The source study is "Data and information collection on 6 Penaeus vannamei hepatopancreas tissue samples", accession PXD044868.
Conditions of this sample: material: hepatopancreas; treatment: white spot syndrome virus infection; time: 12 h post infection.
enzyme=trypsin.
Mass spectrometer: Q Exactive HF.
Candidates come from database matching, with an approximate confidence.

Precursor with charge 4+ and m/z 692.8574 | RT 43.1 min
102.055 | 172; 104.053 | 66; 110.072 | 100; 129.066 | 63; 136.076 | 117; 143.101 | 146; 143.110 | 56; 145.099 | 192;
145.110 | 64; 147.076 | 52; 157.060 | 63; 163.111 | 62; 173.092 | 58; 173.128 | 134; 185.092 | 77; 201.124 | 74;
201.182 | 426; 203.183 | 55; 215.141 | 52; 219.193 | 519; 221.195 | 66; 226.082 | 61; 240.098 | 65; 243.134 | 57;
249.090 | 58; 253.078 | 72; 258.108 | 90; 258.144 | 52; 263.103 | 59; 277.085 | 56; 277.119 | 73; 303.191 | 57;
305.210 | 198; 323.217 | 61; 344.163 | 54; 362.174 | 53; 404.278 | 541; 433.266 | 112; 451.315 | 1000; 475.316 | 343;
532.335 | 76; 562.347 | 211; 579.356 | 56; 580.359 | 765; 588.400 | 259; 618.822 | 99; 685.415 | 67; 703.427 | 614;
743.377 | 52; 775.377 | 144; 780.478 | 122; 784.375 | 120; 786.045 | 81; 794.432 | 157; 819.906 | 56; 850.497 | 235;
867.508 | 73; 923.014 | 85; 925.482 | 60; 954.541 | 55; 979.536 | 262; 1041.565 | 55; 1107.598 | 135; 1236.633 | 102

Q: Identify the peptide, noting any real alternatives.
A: [+304.2054]-VALDFEQEM[+15.9949]TTAASSSSLEK[+304.2054]
P(correct): 99%
Also possible: none close

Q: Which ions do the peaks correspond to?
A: 102.06 (imm. E) | 104.05 (imm. M) | 173.09 (internal TA) | 173.13 (internal SL-CO) | 201.12 (internal SL) | 240.10 (internal EQ-H2O) | 243.13 (internal LE) | 249.09 (internal M[+15.9949]T) | 258.11 (internal EQ) | 263.10 (internal DF) | 277.09 (internal EM[+15.9949]) | 277.12 (internal FE) | 305.21 (whole tag) | 404.28 (b1) | 451.32 (y1) | 475.32 (b2) | 562.35 (y2-H2O) | 580.36 (y2) | 588.40 (b3) | 685.42 (b4-H2O) | 703.43 (b4) | 780.48 (y4) | 850.50 (b5) | 867.51 (y5) | 954.54 (y6) | 979.54 (b6) | 1041.57 (y7) | 1107.60 (b7) | 1236.63 (b8)

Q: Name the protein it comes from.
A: Tyrosine decarboxylase (A0A8F6U9R9), residues 623 to 642 (other genes whose proteins hold it: 5).

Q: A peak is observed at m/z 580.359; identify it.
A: That's y2 at m/z 580.359, in other words the last 2 residues (EK), charge 1+.

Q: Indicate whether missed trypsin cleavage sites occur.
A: Missed cleavages: none.

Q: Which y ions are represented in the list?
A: y1, y2, y4, y5, y6 and y7.